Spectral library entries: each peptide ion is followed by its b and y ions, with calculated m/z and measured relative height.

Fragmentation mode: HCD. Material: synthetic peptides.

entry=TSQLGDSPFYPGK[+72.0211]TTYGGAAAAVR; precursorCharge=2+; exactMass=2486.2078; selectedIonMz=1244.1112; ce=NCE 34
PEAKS
(175.12 15) = y1,
(189.09 1) = b2,
(274.19 7) = y2,
(317.15 5) = b3,
(345.22 4) = y3,
(416.26 4) = y4,
(430.23 4) = b4,
(487.25 1) = b5,
(487.30 3) = y5,
(558.34 1) = y6,
(602.28 1) = b6,
(615.36 3) = y7,
(672.38 10) = y8,
(689.31 2) = b7,
(696.37 3) = y14++,
(777.90 2) = y15++,
(786.36 1) = b8,
(835.44 7) = y9,
(933.43 1) = b9,
(936.49 8) = y10,
(1037.54 13) = y11,
(1096.49 2) = b10,
(1237.65 4) = y12,
(1294.68 6) = y13,
(1391.73 100) = y14,
(1554.79 13) = y15,
(1701.86 2) = y16,
(1798.91 13) = y17,
(1885.94 3) = y18

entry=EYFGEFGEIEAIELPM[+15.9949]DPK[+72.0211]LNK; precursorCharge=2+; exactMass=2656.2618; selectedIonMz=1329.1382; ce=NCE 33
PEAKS
(147.11 6) = y1,
(261.16 19) = y2,
(293.11 14) = b2,
(374.24 10) = y3,
(440.18 5) = b3,
(671.41 100) = y5,
(786.44 10) = y6,
(959.38 12) = b8,
(1030.52 38) = y8,
(1143.61 7) = y9

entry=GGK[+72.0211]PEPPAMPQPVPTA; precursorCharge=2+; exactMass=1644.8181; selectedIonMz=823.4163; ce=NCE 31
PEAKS
(115.05 1) = b2,
(191.10 17) = y2,
(288.16 100) = y3,
(315.17 42) = b3,
(412.22 7) = b4,
(484.28 5) = y5,
(541.26 7) = b5,
(612.34 4) = y6,
(638.31 2) = b6,
(709.39 10) = y7,
(735.37 1) = b7,
(766.39 1) = y14++,
(806.40 18) = b8,
(840.43 1) = y8,
(911.47 3) = y9,
(937.44 8) = b9,
(1008.52 2) = y10,
(1034.50 1) = b10,
(1105.57 2) = y11,
(1162.56 1) = b11,
(1259.61 1) = b12,
(1358.68 1) = b13,
(1455.73 1) = b14

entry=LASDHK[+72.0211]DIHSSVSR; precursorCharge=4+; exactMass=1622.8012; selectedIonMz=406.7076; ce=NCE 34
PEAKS
(175.12 27) = y1,
(185.13 7) = b2,
(262.15 5) = y2,
(318.16 10) = b8+++,
(336.67 30) = y6++,
(361.22 9) = y3,
(393.22 15) = y7++,
(413.21 12) = y10+++,
(448.25 27) = y4,
(480.57 7) = y12+++,
(504.25 4) = y13+++,
(535.28 100) = y5,
(545.27 4) = b9++,
(550.79 13) = y9++,
(619.32 10) = y10++,
(672.34 20) = y6,
(676.83 4) = y11++,
(785.43 5) = y7,
(839.39 11) = b7,
(900.45 12) = y8,
(1100.57 6) = y9

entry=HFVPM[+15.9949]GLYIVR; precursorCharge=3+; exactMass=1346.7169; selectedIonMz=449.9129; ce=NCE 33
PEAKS
(175.12 100) = y1,
(274.19 20) = y2,
(285.13 4) = b2,
(384.20 14) = b3,
(387.27 29) = y3,
(550.33 21) = y4,
(685.31 11) = b6,
(720.44 5) = y6